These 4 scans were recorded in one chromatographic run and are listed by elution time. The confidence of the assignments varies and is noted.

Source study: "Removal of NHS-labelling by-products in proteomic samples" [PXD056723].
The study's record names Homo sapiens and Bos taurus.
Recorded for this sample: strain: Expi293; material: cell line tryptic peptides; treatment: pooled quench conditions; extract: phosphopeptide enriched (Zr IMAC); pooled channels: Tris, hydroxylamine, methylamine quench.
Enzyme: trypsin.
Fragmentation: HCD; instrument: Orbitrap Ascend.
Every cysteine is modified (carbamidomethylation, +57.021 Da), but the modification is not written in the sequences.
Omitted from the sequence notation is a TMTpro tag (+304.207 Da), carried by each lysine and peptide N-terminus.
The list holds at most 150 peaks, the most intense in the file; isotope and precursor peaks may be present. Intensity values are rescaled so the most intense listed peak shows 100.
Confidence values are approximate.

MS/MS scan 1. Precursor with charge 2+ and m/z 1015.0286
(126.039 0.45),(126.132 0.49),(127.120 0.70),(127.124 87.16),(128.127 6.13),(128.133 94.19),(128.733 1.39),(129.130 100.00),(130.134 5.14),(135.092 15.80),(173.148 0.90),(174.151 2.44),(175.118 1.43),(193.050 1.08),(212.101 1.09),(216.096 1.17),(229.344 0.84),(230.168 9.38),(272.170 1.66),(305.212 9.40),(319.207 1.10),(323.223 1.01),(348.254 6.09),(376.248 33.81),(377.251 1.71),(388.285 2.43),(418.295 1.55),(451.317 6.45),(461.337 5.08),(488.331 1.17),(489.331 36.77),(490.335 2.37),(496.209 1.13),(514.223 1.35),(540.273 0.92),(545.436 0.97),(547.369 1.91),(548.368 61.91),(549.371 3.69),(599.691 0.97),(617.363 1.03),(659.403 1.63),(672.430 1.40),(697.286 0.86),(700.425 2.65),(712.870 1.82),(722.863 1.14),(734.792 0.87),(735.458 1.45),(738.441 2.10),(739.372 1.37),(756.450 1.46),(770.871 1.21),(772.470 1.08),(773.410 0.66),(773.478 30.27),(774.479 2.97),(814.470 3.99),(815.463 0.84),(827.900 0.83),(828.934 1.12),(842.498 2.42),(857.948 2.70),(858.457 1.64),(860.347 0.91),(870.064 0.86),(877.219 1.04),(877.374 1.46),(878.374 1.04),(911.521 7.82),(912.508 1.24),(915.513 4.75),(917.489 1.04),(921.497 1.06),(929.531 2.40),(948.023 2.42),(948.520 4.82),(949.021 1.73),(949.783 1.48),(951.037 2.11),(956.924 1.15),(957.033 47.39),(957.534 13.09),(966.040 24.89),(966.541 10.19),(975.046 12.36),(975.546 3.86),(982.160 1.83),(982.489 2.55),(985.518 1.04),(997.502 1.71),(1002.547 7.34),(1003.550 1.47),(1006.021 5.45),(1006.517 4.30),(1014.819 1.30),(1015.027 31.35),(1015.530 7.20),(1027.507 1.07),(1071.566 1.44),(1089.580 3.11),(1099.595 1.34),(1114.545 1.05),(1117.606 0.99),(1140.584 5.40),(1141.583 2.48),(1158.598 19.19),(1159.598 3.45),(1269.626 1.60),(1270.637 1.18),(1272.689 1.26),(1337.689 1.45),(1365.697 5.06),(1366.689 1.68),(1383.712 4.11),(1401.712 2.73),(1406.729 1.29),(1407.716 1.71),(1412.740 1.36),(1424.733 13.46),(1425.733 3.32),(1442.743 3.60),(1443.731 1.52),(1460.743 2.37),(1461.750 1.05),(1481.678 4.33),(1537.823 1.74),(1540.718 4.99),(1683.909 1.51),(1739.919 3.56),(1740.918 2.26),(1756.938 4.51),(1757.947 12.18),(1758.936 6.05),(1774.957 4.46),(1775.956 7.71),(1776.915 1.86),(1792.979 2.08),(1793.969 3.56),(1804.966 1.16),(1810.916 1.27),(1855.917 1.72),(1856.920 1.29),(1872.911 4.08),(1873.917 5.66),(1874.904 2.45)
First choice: ALPNNTSSS[+79.9663]PQPK
Confidence: very high, 99%
Could also be: none
Modified residues: phosphorylation on S9 | Monoisotopic mass: 2028.0538 Da | Error: -5.5 ppm | Matched intensity: 69%
Fragment annotation: y_1 451.32, y_2 548.37, y_4 773.48, y_6 1027.51, y_7 1114.55, y_11 1540.72, y_11(2+) 770.87, b_1 376.25, b_2 489.33, b_4 700.43, b_5 814.47, b_6 915.51, b_7 1002.55, b_8 1089.58, b_11 1481.68, y_3-NH3 659.40, y_4-NH3 756.45, y_5-H3PO4 842.50, y_6-H3PO4 929.53, y_8-H3PO4 1117.61, y_11-H3PO4 1442.74, b_7-NH3 985.52, b_8-H2O 1071.57, b_9-H3PO4 1158.60, b_11-H3PO4 1383.71, a_1 348.25, a_2 461.34, a_4 672.43, prec-H3PO4(2+) 966.04, prec-H2O(2+) 1006.02, prec(2+) 1015.03, int(PN) 212.10, int(NT) 216.10, int(PNNTS) 514.22, whole tag 305.21, reporter 126.13, reporter 127.12, reporter 127.12, reporter 128.13, reporter 128.13, reporter 129.13, reporter 130.13, b_1 isotope 377.25, b_2 isotope 490.34, y_2 isotope 549.37, y_4 isotope 774.48, prec-H3PO4(2+) isotope 966.54, b_7 isotope 1003.55, prec-H2O(2+) isotope 1006.52, prec(2+) isotope 1015.53, b_9-H3PO4 isotope 1159.60

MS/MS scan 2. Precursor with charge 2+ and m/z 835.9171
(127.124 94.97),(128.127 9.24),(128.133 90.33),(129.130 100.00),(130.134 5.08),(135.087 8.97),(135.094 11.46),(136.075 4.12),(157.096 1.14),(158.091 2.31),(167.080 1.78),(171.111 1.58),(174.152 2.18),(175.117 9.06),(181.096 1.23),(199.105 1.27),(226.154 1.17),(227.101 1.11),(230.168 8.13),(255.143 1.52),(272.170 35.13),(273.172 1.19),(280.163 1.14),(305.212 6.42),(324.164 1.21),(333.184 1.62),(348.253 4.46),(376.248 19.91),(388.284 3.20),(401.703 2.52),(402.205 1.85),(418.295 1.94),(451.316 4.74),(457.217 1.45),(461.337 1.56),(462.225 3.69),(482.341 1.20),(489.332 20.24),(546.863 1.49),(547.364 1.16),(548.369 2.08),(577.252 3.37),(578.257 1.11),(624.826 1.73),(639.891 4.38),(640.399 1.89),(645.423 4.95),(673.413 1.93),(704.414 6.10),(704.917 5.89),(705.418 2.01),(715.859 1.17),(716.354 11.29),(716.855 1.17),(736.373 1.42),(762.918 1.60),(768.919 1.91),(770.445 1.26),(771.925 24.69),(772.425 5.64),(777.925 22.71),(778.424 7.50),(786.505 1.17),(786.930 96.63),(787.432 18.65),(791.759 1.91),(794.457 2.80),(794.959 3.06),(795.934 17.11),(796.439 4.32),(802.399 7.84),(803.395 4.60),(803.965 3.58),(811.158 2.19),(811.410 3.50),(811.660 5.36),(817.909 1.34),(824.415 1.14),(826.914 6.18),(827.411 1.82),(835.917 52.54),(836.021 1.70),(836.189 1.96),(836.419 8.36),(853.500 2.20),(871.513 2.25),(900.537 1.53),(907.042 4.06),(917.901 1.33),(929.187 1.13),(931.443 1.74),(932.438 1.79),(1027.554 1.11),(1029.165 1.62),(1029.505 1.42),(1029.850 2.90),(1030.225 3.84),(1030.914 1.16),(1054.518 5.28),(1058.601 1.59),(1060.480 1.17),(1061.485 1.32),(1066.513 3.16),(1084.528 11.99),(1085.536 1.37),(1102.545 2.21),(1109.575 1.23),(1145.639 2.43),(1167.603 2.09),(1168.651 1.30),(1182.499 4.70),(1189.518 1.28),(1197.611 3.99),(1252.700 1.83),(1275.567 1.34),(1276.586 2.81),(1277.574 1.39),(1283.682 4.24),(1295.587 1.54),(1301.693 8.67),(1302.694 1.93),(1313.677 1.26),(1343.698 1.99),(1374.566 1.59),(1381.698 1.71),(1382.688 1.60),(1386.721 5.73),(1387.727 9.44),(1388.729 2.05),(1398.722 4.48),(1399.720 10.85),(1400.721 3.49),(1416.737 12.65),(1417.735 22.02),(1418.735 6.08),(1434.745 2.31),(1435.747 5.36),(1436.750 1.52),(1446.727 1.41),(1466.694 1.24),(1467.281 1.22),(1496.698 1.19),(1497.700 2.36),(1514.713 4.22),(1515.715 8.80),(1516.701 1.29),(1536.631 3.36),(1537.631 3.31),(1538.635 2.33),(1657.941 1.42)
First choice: ALPSLNTGSSS[+79.9663]PR
Confidence: high, 95%
Could also be: none
Modified residues: phosphorylation on S11 | Monoisotopic mass: 1669.8361 Da | Error: -9.8 ppm | Matched intensity: 60%
Fragment annotation: y_1 175.12, y_2 272.17, y_11 1182.50, y_12 1295.59, b_1 376.25, b_2 489.33, b_4 673.41, b_6 900.54, b_8 1058.60, b_9 1145.64, y_1-NH3 158.09, y_2-NH3 255.14, y_11-H3PO4 1084.53, y_12-H3PO4 1197.61, y_12-H2O 1277.57, b_11-H3PO4 1301.69, a_1 348.25, a_2 461.34, a_4 645.42, prec-H3PO4(2+) 786.93, prec-H2O(2+) 826.91, prec(2+) 835.92, whole tag 305.21, reporter 127.12, reporter 128.13, reporter 128.13, reporter 129.13, reporter 130.13, y_2 isotope 273.17, prec-H3PO4(2+) isotope 787.43, prec-H2O(2+) isotope 827.41, prec(2+) isotope 836.42, y_11-H3PO4 isotope 1085.54, b_11-H3PO4 isotope 1302.69

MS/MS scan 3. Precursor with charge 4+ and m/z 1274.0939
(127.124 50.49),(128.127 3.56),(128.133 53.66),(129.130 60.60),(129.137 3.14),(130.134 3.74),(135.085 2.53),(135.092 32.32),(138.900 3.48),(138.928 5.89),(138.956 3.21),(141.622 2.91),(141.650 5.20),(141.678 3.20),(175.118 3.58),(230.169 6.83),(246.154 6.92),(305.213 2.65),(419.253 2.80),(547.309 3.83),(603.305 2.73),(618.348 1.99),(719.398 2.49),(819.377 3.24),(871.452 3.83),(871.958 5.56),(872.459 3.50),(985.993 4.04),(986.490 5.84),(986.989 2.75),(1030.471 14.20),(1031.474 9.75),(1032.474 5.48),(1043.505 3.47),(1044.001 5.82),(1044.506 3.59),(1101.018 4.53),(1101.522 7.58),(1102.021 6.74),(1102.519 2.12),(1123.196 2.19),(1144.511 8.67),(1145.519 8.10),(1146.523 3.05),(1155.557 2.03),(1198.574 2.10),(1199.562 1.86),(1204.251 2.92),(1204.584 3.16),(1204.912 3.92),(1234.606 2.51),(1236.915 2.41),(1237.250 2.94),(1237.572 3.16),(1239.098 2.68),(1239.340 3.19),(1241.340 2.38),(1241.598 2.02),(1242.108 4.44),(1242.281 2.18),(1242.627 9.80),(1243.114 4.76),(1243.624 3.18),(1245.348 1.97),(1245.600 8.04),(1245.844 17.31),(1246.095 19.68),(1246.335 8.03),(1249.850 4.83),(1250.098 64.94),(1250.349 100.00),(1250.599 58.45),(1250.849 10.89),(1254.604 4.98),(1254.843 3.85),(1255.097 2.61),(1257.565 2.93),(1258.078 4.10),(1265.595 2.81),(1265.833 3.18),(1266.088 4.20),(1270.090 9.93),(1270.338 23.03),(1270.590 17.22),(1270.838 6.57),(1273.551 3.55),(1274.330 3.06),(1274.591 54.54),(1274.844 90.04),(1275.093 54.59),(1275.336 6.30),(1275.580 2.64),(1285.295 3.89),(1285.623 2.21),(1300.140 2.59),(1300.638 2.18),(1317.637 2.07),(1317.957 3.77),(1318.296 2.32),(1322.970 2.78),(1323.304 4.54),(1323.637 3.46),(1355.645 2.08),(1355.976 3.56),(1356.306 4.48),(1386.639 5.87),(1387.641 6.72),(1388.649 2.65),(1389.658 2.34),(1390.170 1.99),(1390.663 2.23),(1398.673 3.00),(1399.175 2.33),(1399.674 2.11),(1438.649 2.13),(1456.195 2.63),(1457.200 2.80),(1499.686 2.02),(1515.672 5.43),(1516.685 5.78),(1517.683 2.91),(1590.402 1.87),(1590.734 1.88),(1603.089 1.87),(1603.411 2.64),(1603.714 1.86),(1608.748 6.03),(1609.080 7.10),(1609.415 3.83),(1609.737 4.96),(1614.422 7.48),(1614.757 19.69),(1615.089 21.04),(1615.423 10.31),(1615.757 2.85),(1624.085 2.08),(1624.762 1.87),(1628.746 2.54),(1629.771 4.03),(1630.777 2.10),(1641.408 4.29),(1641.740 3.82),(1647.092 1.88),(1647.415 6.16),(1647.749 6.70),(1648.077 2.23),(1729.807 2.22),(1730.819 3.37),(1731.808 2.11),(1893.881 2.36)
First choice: NQATSATSEKDNDDDQS[+79.9663]DKGTYTIELENPNSEEVEAR
Confidence: high, 90%
Could also be: NQATSATSEKDNDDDQSDKGT[+79.9663]YTIELENPNSEEVEAR [very low, 10%]
Too few site-determining ions to place the modification firmly.
Modified residues: phosphorylation on S17 | Monoisotopic mass: 5092.3728 Da | Error: -5.2 ppm | Matched intensity: 28%
Fragment annotation, taking the likeliest candidate: y_1 175.12, y_2 246.15, y_5 603.31, y_7 819.38, y_9 1030.47, y_10 1144.51, y_12 1386.64, y_13 1515.67, y_15 1729.81, b_1 419.25, b_2 547.31, b_3 618.35, b_4 719.40, b_11(2+) 871.45, b_13(2+) 985.99, b_14(2+) 1043.51, b_15(2+) 1101.02, b_29(3+) 1387.64, y_22-NH3(2+) 1438.65, b_17-H3PO4(2+) 1199.56, whole tag 305.21, reporter 127.12, reporter 128.13, reporter 128.13, reporter 129.13, reporter 129.14, reporter 130.13, b_11(2+) isotope 871.96, b_11(2+) 2nd isotope 872.46, b_13(2+) isotope 986.49, b_13(2+) 2nd isotope 986.99, y_9 isotope 1031.47, y_9 2nd isotope 1032.47, b_14(2+) isotope 1044.00, b_14(2+) 2nd isotope 1044.51, b_15(2+) isotope 1101.52, b_15(2+) 2nd isotope 1102.02, b_15(2+) 3rd isotope 1102.52, y_10 isotope 1145.52, y_10 2nd isotope 1146.52, y_13 isotope 1516.69, y_13 2nd isotope 1517.68, y_15 isotope 1730.82, y_15 2nd isotope 1731.81

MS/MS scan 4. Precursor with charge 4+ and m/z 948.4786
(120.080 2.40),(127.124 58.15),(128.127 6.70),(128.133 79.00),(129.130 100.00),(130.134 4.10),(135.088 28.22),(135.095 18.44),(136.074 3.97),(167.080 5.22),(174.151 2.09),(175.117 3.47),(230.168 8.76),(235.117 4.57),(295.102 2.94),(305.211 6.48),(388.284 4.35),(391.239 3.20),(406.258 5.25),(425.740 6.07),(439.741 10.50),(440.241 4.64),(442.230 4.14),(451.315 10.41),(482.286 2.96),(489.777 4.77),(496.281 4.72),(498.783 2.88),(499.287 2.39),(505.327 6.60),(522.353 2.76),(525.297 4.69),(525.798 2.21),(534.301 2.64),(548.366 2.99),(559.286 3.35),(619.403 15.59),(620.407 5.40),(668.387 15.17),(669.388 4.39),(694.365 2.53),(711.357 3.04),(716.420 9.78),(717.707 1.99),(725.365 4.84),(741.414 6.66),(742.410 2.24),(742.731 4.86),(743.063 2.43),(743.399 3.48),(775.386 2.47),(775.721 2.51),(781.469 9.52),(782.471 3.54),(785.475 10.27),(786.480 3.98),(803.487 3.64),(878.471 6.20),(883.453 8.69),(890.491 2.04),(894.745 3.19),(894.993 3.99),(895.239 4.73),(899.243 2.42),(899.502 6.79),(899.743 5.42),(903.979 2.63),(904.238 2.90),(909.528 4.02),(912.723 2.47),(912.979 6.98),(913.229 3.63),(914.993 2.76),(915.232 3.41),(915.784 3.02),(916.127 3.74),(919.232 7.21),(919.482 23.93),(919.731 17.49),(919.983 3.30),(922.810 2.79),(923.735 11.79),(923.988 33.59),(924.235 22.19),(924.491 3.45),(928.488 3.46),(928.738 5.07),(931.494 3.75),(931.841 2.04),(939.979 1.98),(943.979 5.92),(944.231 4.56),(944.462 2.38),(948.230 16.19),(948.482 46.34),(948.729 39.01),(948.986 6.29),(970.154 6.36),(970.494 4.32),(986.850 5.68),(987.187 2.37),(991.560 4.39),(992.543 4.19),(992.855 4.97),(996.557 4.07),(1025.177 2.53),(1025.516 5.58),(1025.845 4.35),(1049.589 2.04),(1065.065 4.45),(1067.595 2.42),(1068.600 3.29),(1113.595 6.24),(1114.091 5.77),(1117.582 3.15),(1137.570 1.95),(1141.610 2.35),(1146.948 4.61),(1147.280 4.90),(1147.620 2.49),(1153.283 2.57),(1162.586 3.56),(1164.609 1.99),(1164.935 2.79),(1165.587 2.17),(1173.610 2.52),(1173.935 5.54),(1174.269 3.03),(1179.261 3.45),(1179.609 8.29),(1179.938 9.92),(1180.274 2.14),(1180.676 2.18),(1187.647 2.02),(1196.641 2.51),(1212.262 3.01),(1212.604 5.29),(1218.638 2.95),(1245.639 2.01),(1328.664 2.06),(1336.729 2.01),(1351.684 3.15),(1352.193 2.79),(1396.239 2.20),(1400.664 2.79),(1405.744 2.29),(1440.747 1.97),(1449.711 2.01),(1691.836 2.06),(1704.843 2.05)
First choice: AHLDHIPDYTPPLLTTIS[+79.9663]PEQESDERK
Confidence: low, 55%
Could also be: AHLDHIPDYT[+79.9663]PPLLTTISPEQESDERK [very low, 20%]; AHLDHIPDYTPPLLTT[+79.9663]ISPEQESDERK [very low, 5%]; AHLDHIPDYTPPLLT[+79.9663]TISPEQESDERK [very low, 5%]; none of these [very low, 15%]
Too few site-determining ions to place the modification firmly.
Fragment annotation, taking the likeliest candidate: y_1 451.32, y_9(2+) 711.36, y_17(2+) 1162.59, y_17(3+) 775.39, y_21(2+) 1400.66, b_4 741.41, b_5 878.47, b_5(2+) 439.74, b_6 991.56, b_6(2+) 496.28, y_12-H3PO4 1704.84, y_16-H3PO4(2+) 1065.07, y_17-H3PO4(2+) 1113.60, y_19-H3PO4(2+) 1245.64, y_21-H3PO4(2+) 1351.68, b_10-H2O(2+) 725.37, prec-H3PO4(4+) 923.99, prec-H2O(4+) 943.98, Y immonium 136.07, whole tag 305.21, reporter 127.12, reporter 128.13, reporter 128.13, reporter 129.13, reporter 130.13, b_5(2+) isotope 440.24, y_17(3+) isotope 775.72, prec-H3PO4(4+) isotope 924.24, prec-H3PO4(4+) 2nd isotope 924.49, prec-H2O(4+) isotope 944.23, y_17-H3PO4(2+) isotope 1114.09, y_21-H3PO4(2+) isotope 1352.19